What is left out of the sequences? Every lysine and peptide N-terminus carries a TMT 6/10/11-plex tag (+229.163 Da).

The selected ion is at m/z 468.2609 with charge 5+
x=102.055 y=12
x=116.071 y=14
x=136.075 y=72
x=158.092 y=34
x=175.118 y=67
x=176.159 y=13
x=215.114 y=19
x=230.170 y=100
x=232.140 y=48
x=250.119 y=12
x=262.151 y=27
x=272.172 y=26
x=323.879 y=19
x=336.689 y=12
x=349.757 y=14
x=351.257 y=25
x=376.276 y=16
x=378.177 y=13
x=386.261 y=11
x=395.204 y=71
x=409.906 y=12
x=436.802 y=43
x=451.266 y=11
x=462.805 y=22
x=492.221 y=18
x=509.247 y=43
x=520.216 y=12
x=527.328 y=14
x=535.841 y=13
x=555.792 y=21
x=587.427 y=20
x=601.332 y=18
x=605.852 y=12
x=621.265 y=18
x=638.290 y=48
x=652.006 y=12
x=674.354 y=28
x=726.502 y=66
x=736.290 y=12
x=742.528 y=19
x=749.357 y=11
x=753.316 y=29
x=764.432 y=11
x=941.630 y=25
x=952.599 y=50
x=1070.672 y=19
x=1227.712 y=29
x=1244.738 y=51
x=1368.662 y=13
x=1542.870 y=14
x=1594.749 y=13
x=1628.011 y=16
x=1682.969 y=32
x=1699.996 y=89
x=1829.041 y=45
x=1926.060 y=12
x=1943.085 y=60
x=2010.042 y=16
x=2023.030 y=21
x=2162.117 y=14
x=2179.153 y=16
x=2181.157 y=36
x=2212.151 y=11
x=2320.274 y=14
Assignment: KRPEEEKDENYGR
Posterior probability: 99%
Mods: only the fixed ones | Error: -0.5 ppm | Neutral mass: 2336.268 Da
Matched peaks:
102.06,immonium E
136.08,immonium Y
158.09,y(1)-NH3
175.12,y(1)
215.11,y(2)-NH3
230.17,tag ion
232.14,y(2)
323.88,b(4)^3+
378.18,y(3)-NH3
395.20,y(3)
409.91,b(6)^3+
492.22,y(4)-NH3
509.25,y(4)
555.79,y(7)^2+
587.43,b(1)
605.85,b(6)-NH3^2+
621.27,y(5)-NH3
638.29,y(5)
726.50,b(2)-NH3
736.29,y(6)-NH3
749.36,y(10)^2+
753.32,y(6)
952.60,b(4)-NH3
1227.71,b(6)
1368.66,y(9)
1594.75,y(11)
1682.97,b(8)-NH3
1700.00,b(8)
1829.04,b(9)
1926.06,b(10)-NH3
1943.09,b(10)

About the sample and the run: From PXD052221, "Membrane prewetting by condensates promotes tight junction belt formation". The sample was prepared from Canis lupus familiaris. Conditions of this sample: strain: MDCK-II. enzyme=trypsin. MS instrument: Orbitrap Fusion Lumos.